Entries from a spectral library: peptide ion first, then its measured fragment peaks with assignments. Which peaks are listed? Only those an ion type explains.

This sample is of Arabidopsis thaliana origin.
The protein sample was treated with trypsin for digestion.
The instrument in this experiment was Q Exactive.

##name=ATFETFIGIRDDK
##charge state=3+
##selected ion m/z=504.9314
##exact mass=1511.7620
idx mz Abundance Ion
1 120.082 10000 imm F
2 129.103 1157 y(1)-H2O
3 130.087 378 y(1)-NH3
4 145.098 2185 a(2)
5 147.114 1165 y(1)
6 155.082 297 b(2)-H2O
7 173.093 1460 b(2)
8 221.130 3401 int(TF-CO)
9 249.125 3569 int(TF)
10 262.141 1735 y(2)
11 277.120 1693 int(FE)
12 360.158 1586 int(TFE-H2O)
13 378.168 1069 int(TFE)
14 408.734 440 y(7)^2
15 482.273 367 y(8)^2
16 532.795 1278 y(9)^2
17 646.354 441 y(5)
18 703.380 5410 y(6)
19 816.461 3308 y(7)
20 963.529 1755 y(8)
21 1064.578 1610 y(9)
END
How sure: 0.99

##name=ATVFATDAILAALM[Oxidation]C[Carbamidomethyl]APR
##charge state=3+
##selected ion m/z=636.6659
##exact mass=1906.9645
idx mz Abundance Ion
1 120.082 4275 imm F
2 145.098 3152 a(2)
3 155.082 2805 b(2)-H2O
4 157.134 2148 int(AI-CO)
5 173.093 4241 b(2)
6 173.130 850 int(TV-CO)
7 175.120 2057 y(1)
8 185.130 2163 int(AI)
9 191.119 852 int(FA-CO)
10 201.125 1041 int(TV)
11 217.082 797 int(TD)
12 219.115 1305 int(FA)
13 219.151 1879 int(VF-CO)
14 247.146 1223 int(VF)
15 254.151 7549 b(3)-H2O
16 255.149 2329 y(2)-NH3
17 256.166 1016 int(LAA)
18 261.130 593 int(LM[Oxidation])
19 270.110 739 int(ATD-H2O)
20 272.173 8672 y(2)
21 288.121 3857 int(ATD)
22 300.156 1625 int(DAI)
23 320.162 718 int(FAT)
24 325.643 955 y(5)^2
25 343.209 2783 y(3)
26 359.158 2340 int(ATDA)
27 382.184 1328 y(6)^2
28 417.703 829 y(7)^2
29 419.230 919 b(4)
30 435.188 1262 int(FATD)
31 503.240 7324 y(4)
32 573.309 439 b(6)-H2O
33 586.279 6235 y(5)-CH4SO
34 591.318 688 b(6)
35 650.278 8394 y(5)
36 688.333 2035 b(7)-H2O
37 699.365 6719 y(6)-CH4SO
38 706.343 1555 b(7)
39 759.371 3884 b(8)-H2O
40 763.363 7217 y(6)
41 770.402 8789 y(7)-CH4SO
42 777.383 2007 b(8)
43 834.400 9360 y(7)
44 841.440 9766 y(8)-CH4SO
45 872.455 2458 b(9)-H2O
46 890.464 1597 b(9)
47 905.438 10000 y(8)
48 954.524 6680 y(9)-CH4SO
49 1018.523 6958 y(9)
50 1067.605 1521 y(10)-CH4SO
51 1131.615 1813 y(10)
52 1138.640 666 y(11)-CH4SO
END
How sure: 0.99

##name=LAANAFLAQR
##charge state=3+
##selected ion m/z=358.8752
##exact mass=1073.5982
idx mz Abundance Ion
1 120.082 10000 imm F
2 143.083 237 int(AA)
3 157.135 1698 a(2)
4 158.093 820 y(1)-NH3
5 175.120 3271 y(1)
6 185.130 1381 b(2)
7 186.089 1105 int(AN)
8 191.120 116 int(AF-CO)
9 200.104 647 int(AQ)
10 219.113 127 int(AF)
11 256.167 513 b(3)
12 257.125 1958 int(AAN)
13 286.152 1015 y(2)-NH3
14 303.180 1409 y(2)
15 328.163 1395 int(AANA)
16 332.197 174 int(AFL)
17 333.158 205 int(NAF)
18 353.184 497 b(4)-NH3
19 357.191 435 y(3)-NH3
20 370.210 818 b(4)
21 374.216 6128 y(3)
22 413.255 188 a(5)
23 424.222 417 b(5)-NH3
24 441.249 1071 b(5)
25 470.275 154 y(4)-NH3
26 487.302 5576 y(4)
27 634.368 643 y(5)
28 705.408 218 y(6)
END
How sure: 0.99

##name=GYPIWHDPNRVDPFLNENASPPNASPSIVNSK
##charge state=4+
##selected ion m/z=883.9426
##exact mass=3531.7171
idx mz Abundance Ion
1 120.081 403 imm F
2 129.103 804 y(1)-H2O
3 136.077 710 imm Y
4 147.113 531 y(1)
5 159.092 385 imm W
6 185.094 518 int(SP)
7 193.098 765 a(2)
8 212.105 491 int(PN)
9 228.136 631 int(LN)
10 234.147 801 y(2)
11 309.158 613 int(PPN)
12 318.147 696 b(3)
13 348.190 933 y(3)
14 380.196 566 int(PPNA)
15 431.230 349 b(4)
16 439.173 444 int(WHD)
17 447.258 803 y(4)
18 467.228 792 int(PPNAS)
19 557.301 984 y(11)^2
20 589.313 401 a(5)
21 596.820 377 y(12)-H2O^2
22 597.323 646 y(12)-NH3^2
23 605.829 10000 y(12)^2
24 617.308 420 b(5)
25 649.317 989 int(PIWHD)
26 725.846 549 b(12)^2
27 744.431 2456 y(7)
28 746.366 460 int(PIWHDP)
29 754.375 507 b(6)
30 831.465 984 y(8)
31 847.912 741 b(14)^2
32 848.416 850 b(14)^2 isotope
33 869.396 881 b(7)
34 902.503 650 y(9)
35 904.458 819 b(15)^2
36 961.481 897 b(16)^2
37 1016.536 896 y(10)
38 1025.992 619 b(17)^2
39 1026.500 856 b(17)^2 isotope
40 1029.515 507 b(28)^3
41 1083.013 645 b(18)^2
42 1113.599 2725 y(11)
43 1118.544 708 b(19)^2
44 1153.055 838 b(20)-H2O^2
45 1153.547 1396 b(20)-NH3^2
46 1162.063 1306 b(20)^2
47 1210.650 2302 y(12)
48 1297.656 450 y(13)
49 1450.694 1365 b(12)
END
How sure: 0.99

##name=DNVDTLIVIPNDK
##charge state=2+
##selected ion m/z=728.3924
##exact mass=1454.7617
idx mz Abundance Ion
1 129.103 1436 y(1)-H2O
2 130.087 259 y(1)-NH3
3 147.114 824 y(1)
4 183.150 1641 int(IP-CO)
5 185.165 248 int(IV-CO)
6 197.130 913 int(TL-H2O)
7 202.084 784 a(2)
8 211.145 1102 int(IP)
9 212.068 274 b(2)-H2O
10 212.105 255 int(PN)
11 213.052 314 b(2)-NH3
12 213.160 204 int(IV)
13 215.141 302 int(TL)
14 230.078 4590 b(2)
15 262.141 775 y(2)
16 312.155 479 int(DTL-H2O)
17 326.248 163 int(LIV)
18 327.134 1104 int(PND)
19 329.146 677 b(3)
20 330.167 184 int(DTL)
21 376.185 741 y(3)
22 390.737 165 y(7)-H2O^2
23 443.255 695 int(DTLI)
24 455.226 591 y(4)-H2O
25 456.214 867 y(4)-NH3
26 473.238 10000 y(4)
27 527.209 212 b(5)-H2O
28 545.223 515 b(5)
29 586.323 1741 y(5)
30 640.298 597 b(6)-H2O
31 658.305 657 b(6)
32 685.391 1267 y(6)
33 754.371 229 b(7)-NH3
34 771.395 326 b(7)
35 798.477 1394 y(7)
36 911.555 470 y(8)
37 1012.600 230 y(9)
38 1127.639 722 y(10)
END
How sure: 0.99